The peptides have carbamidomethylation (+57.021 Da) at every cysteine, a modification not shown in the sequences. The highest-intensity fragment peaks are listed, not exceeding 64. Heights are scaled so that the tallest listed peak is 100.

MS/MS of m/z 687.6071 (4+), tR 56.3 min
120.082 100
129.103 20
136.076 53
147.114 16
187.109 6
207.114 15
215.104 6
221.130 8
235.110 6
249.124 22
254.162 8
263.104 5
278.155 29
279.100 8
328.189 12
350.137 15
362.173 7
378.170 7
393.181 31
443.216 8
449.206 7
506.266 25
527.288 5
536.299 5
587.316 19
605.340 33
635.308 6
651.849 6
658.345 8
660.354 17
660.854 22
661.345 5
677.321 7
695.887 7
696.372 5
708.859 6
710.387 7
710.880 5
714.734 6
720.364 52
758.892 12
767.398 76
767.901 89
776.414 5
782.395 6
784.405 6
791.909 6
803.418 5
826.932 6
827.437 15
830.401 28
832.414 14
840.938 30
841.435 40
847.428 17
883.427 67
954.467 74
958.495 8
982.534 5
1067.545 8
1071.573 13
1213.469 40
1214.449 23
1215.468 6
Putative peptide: RPWFAGDKITFVDFLAYDVLDMK (secure)
PTMs: none
Calculated mass: 2746.3829 Da
Explained intensity: 84%
Organism: Homo sapiens
Observed mass: 2746.399 Da
Order not shown by the fragments: R1-P2, W3-F4, G6-D7, T10-F11, V12-D13
Interpreted peaks:
120.082 100 immonium F
129.103 20 y1-H2O
136.076 53 immonium Y
147.114 16 y1
187.109 6 internal VD-CO
207.114 15 internal AY-CO
215.104 6 internal VD
221.130 8 internal TF-CO
235.110 6 internal AY
249.124 22 internal TF
254.162 8 b2
263.104 5 internal DF
278.155 29 y2
279.100 8 internal YD
328.189 12 internal DVL
350.137 15 internal AYD
362.173 7 internal FVD
378.170 7 internal YDV
393.181 31 y3
443.216 8 internal DVLD
449.206 7 internal AYDV
506.266 25 y4
527.288 5 b9-H2O 2+
536.299 5 b9 2+
587.316 19 b4
605.340 33 y5
635.308 6 ?
651.849 6 b11-NH3 2+
658.345 8 b5
660.354 17 b11 2+
660.854 22 b11 2+ iso1
661.345 5 ?
677.321 7 ?
695.887 7 ?
696.372 5 ?
708.859 6 ?
710.387 7 ?
710.880 5 ?
714.734 6 ?
720.364 52 y6
758.892 12 b13-NH3 2+
767.398 76 b13 2+
767.901 89 b13 2+ iso1
776.414 5 ?
782.395 6 ?
784.405 6 ?
791.909 6 ?
803.418 5 ?
826.932 6 ?
827.437 15 ?
830.401 28 b7
832.414 14 b14-NH3 2+
840.938 30 b14 2+
841.435 40 b14 2+ iso1
847.428 17 ?
883.427 67 y7
954.467 74 y8
958.495 8 b8
982.534 5 ?
1067.545 8 y9
1071.573 13 b9
1213.469 40 ?
1214.449 23 ?
1215.468 6 ?

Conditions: Taxonomy: Homo sapiens. Digestion protease: trypsin. The method of fragmentation was HCD.